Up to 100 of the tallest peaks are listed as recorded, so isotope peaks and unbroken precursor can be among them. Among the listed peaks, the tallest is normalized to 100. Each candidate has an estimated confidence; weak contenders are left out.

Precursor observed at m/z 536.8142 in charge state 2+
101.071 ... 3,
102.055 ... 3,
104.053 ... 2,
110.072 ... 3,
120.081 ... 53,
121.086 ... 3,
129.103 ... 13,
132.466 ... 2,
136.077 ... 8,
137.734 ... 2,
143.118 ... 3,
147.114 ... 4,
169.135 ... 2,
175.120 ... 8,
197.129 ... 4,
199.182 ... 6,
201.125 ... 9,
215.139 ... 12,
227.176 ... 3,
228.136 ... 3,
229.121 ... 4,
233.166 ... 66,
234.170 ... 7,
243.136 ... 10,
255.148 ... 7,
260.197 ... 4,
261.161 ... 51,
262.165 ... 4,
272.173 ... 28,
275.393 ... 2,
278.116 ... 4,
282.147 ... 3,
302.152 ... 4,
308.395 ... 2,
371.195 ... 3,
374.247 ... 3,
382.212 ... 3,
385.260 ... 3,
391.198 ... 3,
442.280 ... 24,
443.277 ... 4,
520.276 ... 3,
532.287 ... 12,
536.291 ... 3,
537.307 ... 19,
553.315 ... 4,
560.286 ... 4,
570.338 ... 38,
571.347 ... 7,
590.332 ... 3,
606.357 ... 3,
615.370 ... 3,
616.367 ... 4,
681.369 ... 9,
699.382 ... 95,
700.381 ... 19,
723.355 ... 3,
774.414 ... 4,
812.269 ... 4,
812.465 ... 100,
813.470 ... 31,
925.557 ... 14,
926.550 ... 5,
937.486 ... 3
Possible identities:
1) FLIEQGIPR (99%)
PTMs: none; Molecular formula: C50H81N13O13; Precursor mass error: +5.7 ppm; Explained intensity: 79%; Backbone bonds with an ion: 8 of 8; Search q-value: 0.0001; Observed mass: 1071.614 Da; Order not shown by the fragments: none
Assigned peaks:
812.465: y7
699.382: y6
233.166: a2
120.081: imm(F)
261.161: b2
570.338: y5
813.470: y7 isotope
272.173: y2
442.280: y4
700.381: y6 isotope
925.557: y8
215.139: internal IE-CO
243.136: internal IE
681.369: y6-H2O
175.120: y1
255.148: y2-NH3
571.347: y5 isotope
234.170: a2 isotope
199.182: internal LI-CO
262.165: b2 isotope
553.315: y5-NH3
101.071: imm(Q)
227.176: internal LI
102.055: imm(E)
385.260: y3
121.086: imm(F) isotope
371.195: internal IEQ
374.247: b3

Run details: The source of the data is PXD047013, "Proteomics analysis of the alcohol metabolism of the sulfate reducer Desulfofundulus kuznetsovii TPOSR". The sample under study is from Desulfofundulus sp. TPOSR. Experimental condition: strain: TPOSR (DSM 110707); genome: GCF_011393055.1; material: cells; treatment: lactate (20 mM) as electron donor; time: mid-exponential phase. For digestion, trypsin was used. Instrument used: Orbitrap Exploris 480. Fragmentation used: HCD.